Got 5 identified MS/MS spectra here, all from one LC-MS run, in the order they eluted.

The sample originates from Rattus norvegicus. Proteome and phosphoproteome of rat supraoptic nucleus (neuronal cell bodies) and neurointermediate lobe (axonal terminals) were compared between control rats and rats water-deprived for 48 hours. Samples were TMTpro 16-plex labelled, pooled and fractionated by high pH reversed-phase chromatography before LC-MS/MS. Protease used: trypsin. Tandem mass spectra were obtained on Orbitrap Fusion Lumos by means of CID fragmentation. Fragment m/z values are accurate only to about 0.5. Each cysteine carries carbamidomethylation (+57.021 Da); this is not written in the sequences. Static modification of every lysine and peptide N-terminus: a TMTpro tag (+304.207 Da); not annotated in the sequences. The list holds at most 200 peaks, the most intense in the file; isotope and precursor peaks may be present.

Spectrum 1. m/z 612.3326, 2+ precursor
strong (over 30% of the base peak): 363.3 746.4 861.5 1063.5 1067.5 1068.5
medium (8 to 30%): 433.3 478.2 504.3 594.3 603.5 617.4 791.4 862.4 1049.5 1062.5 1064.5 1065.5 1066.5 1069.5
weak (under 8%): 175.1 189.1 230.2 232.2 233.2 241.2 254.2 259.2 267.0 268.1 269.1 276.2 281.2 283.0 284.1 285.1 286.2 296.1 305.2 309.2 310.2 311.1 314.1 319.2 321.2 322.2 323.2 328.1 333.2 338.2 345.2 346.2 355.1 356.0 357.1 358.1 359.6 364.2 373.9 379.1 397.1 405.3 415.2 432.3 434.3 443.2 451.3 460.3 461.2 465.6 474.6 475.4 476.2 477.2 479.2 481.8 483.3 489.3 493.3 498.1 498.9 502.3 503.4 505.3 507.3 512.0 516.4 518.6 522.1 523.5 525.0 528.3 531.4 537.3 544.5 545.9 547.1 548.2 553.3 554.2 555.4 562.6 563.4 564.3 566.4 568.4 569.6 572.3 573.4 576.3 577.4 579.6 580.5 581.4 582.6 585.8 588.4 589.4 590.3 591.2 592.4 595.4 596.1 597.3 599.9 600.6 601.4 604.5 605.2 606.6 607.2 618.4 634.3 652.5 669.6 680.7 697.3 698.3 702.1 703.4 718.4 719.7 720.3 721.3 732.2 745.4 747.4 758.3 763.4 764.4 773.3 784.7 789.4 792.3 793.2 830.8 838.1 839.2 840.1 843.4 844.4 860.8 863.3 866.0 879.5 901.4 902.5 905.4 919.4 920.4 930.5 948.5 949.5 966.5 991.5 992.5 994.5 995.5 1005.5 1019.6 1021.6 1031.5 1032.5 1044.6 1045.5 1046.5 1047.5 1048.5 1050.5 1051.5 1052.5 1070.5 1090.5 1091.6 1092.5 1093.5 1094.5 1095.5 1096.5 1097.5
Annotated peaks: 175.1 is y1; 363.3 is y3; 478.2 is y4; 720.3 is y6; 791.4 is y7; 433.3 is b1; 504.3 is b2; 617.4 is b3; 746.4 is b4; 861.5 is b5; 948.5 is b6; 1049.5 is b7; 259.2 is y2-NH3; 345.2 is y3-H2O; 461.2 is y4-NH3; 590.3 is y5-NH3; 930.5 is b6-H2O; 1031.5 is b7-H2O; 405.3 is a1; 589.4 is a3; 718.4 is a4; 603.5 is prec-H2O²⁺; 364.2 is y3 M+1; 434.3 is b1 M+1; 479.2 is y4 M+1; 505.3 is b2 M+1; 618.4 is b3 M+1; 721.3 is y6 M+1; 747.4 is b4 M+1; 792.3 is y7 M+1; 862.4 is b5 M+1; 949.5 is b6 M+1; 1050.5 is b7 M+1
Candidate: QALEDSTR
How sure: confident, 99%
Precursor error: +2.3 ppm
Explained intensity: 50%
Measured neutral mass: 1222.651 Da

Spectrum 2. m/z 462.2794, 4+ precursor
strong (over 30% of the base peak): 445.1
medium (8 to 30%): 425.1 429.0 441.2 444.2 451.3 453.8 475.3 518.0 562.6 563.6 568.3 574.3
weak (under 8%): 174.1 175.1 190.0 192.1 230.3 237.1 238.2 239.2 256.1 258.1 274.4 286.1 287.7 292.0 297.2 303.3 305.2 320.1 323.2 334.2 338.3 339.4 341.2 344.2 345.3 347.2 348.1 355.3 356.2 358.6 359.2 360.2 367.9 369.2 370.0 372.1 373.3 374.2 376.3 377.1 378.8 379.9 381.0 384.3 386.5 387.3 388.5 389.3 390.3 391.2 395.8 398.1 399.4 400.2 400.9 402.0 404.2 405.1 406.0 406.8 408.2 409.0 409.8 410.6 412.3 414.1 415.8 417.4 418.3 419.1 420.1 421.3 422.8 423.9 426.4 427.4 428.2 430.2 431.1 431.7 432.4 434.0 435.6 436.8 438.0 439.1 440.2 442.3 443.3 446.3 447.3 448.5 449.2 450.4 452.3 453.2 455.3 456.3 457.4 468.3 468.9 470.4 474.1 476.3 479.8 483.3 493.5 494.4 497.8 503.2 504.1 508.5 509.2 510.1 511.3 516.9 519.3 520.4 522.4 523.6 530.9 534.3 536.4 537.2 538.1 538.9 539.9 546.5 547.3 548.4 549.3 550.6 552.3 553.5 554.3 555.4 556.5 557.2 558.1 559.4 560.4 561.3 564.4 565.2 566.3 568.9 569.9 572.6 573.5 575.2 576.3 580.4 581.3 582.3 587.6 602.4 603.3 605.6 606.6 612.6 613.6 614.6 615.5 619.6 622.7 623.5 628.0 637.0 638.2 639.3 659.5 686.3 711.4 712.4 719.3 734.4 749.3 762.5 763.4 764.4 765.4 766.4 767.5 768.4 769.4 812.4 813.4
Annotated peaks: 475.3 is y3; 574.3 is y4; 711.4 is y5; 356.2 is y5²⁺; 406.8 is y6²⁺; 456.3 is y7²⁺; 555.4 is y9²⁺; 518.0 is b4²⁺; 568.3 is b5²⁺; 637.0 is b6²⁺; 425.1 is b6³⁺; 476.3 is y3 M+1; 575.2 is y4 M+1; 712.4 is y5 M+1
Candidate: KPTVTHVHYR
How sure: confident, 99%
Precursor error: +0.8 ppm
Explained intensity: 14%
Measured neutral mass: 1845.088 Da

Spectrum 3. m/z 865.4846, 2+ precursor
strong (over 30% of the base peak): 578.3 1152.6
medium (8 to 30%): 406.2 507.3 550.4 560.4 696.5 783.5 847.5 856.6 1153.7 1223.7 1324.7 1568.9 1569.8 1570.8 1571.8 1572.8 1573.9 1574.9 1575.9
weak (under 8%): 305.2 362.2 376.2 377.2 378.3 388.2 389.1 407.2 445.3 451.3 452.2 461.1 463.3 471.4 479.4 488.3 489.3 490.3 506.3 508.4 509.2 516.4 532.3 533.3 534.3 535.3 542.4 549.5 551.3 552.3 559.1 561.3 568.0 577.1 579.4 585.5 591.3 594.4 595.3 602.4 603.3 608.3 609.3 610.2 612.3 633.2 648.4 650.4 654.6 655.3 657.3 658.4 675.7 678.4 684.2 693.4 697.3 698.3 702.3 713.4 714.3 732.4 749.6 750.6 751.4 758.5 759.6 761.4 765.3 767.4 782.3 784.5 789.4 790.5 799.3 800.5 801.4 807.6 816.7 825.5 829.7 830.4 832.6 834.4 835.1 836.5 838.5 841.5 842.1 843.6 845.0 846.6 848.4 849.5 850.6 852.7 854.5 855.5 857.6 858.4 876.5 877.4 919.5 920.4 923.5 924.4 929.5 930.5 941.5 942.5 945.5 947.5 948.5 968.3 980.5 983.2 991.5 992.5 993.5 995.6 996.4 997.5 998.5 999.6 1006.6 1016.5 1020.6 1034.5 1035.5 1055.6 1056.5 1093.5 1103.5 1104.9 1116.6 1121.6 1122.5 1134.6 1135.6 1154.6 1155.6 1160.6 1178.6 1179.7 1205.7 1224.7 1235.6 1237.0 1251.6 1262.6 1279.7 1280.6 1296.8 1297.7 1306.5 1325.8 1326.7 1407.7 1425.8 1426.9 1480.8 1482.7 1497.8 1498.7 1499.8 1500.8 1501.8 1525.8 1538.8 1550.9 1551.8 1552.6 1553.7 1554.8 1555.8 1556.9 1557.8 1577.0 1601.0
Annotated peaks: 451.3 is y1; 552.3 is y2; 609.3 is y3; 696.5 is y4; 783.5 is y5; 854.5 is y6; 941.5 is y7; 998.5 is y8; 1055.6 is y9; 1152.6 is y10; 1223.7 is y11; 1324.7 is y12; 406.2 is b1; 507.3 is b2; 578.3 is b3; 732.4 is b5; 789.4 is b6; 876.5 is b7; 947.5 is b8; 1034.5 is b9; 1121.6 is b10; 1178.6 is b11; 1279.7 is b12; 534.3 is y2-H2O; 1134.6 is y10-H2O; 489.3 is b2-H2O; 560.4 is b3-H2O; 929.5 is b8-H2O; 550.4 is a3; 856.6 is prec-H2O²⁺; 407.2 is b1 M+1; 452.2 is y1 M+1; 490.3 is b2-H2O M+1; 508.4 is b2 M+1; 535.3 is y2-H2O M+1; 561.3 is b3-H2O M+1; 579.4 is b3 M+1; 610.2 is y3 M+1; 697.3 is y4 M+1; 784.5 is y5 M+1; 790.5 is b6 M+1; 855.5 is y6 M+1; 877.4 is b7 M+1; 930.5 is b8-H2O M+1; 942.5 is y7 M+1; 948.5 is b8 M+1; 999.6 is y8 M+1; 1035.5 is b9 M+1; 1056.5 is y9 M+1; 1122.5 is b10 M+1; 1135.6 is y10-H2O M+1; 1153.7 is y10 M+1; 1179.7 is b11 M+1; 1224.7 is y11 M+1; 1280.6 is b12 M+1; 1325.8 is y12 M+1
Candidate: TTAPGGSASSGTK
How sure: confident, 99%
Precursor error: +2.5 ppm
Explained intensity: 62%
Protein match: Cytoskeleton-associated protein 5 (Ckap5, A0A8I6ALB1)
Measured neutral mass: 1728.955 Da

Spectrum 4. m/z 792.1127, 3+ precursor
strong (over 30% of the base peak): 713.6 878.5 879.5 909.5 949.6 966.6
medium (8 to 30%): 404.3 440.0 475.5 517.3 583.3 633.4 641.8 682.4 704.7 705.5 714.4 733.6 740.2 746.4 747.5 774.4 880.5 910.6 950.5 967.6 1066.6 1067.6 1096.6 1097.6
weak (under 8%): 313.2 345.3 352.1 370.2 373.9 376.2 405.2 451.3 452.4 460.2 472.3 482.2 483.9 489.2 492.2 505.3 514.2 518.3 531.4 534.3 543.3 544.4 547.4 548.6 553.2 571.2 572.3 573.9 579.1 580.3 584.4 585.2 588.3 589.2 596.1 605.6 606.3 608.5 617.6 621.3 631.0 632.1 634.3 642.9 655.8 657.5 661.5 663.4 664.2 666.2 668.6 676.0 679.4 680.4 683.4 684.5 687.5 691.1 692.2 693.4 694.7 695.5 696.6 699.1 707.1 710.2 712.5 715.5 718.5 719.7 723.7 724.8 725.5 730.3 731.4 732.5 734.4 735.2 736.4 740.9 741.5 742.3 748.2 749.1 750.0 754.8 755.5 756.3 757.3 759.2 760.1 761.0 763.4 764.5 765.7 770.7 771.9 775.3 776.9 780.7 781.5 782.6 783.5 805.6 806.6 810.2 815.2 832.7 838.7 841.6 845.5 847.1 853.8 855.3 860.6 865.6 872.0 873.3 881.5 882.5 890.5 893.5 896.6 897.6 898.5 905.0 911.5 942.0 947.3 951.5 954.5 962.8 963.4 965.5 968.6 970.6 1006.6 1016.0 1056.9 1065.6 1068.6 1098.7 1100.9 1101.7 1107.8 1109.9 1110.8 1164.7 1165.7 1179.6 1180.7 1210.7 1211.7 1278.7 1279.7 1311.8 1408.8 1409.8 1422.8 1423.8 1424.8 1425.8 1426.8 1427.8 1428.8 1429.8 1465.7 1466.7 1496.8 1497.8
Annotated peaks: 482.2 is y4; 583.3 is y5; 682.4 is y6; 878.5 is y8; 440.0 is y8²⁺; 949.6 is y9; 475.5 is y9²⁺; 1096.6 is y10; 1210.7 is y11; 404.3 is y11³⁺; 1465.7 is y14; 733.6 is y14²⁺; 505.3 is b2; 633.4 is b3; 746.4 is b4; 909.5 is b5; 966.6 is b6; 1164.7 is b8; 1425.8 is b10; 713.6 is b10²⁺; 1496.8 is b11; 764.5 is y7-NH3; 704.7 is y13²⁺ or b10-H2O²⁺; 584.4 is y5 M+1; 634.3 is b3 M+1; 683.4 is y6 M+1; 747.5 is b4 M+1; 879.5 is y8 M+1; 910.6 is b5 M+1; 950.5 is y9 M+1; 967.6 is b6 M+1; 1165.7 is b8 M+1
Candidate: TVQLYGPTNFAPVVTHVAR
How sure: confident, 99%
Precursor error: +1.4 ppm
Explained intensity: 53%
Protein match: Copine-5 (Cpne5, A0A8I6A0U5)
Measured neutral mass: 2373.316 Da

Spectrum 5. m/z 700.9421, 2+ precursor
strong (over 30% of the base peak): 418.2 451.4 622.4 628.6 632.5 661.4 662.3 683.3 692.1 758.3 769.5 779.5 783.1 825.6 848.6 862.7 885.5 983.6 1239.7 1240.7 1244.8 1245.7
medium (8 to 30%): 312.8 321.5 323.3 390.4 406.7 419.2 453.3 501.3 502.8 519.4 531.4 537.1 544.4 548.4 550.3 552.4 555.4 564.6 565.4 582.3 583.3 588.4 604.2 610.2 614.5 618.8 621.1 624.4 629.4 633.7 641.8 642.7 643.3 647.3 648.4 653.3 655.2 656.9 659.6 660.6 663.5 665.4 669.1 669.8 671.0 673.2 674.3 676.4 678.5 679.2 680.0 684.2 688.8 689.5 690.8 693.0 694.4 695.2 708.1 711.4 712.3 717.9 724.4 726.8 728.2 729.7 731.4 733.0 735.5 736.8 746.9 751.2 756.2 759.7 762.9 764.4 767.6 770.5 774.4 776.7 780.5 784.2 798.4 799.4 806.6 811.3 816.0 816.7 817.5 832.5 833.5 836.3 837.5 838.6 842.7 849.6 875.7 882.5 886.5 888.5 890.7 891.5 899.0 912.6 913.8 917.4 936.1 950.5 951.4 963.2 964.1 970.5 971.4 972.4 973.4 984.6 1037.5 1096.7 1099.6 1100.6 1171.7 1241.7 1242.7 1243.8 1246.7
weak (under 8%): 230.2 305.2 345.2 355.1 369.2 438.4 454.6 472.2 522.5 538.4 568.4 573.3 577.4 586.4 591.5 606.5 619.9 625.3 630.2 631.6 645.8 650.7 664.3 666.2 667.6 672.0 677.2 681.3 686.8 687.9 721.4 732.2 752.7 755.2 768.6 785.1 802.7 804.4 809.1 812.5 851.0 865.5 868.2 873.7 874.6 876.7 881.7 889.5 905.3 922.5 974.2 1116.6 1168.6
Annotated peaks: 451.4 is y1; 565.4 is y2; 622.4 is y3; 769.5 is y4; 882.5 is y5; 983.6 is y6; 418.2 is b1; 519.4 is b2; 632.5 is b3; 779.5 is b4; 865.5 is y5-NH3; 501.3 is b2-H2O; 614.5 is b3-H2O; 390.4 is a1; 692.1 is prec-H2O²⁺; 419.2 is b1 M+1; 770.5 is y4 M+1; 780.5 is b4 M+1; 984.6 is y6 M+1
Candidate: LTLFGNK
How sure: confident, 99%
Precursor error: +0.9 ppm
Explained intensity: 19%
Protein match: Leucine-rich repeats and immunoglobulin-like domains 1 (Lrig1, M0RB60)
Measured neutral mass: 1399.870 Da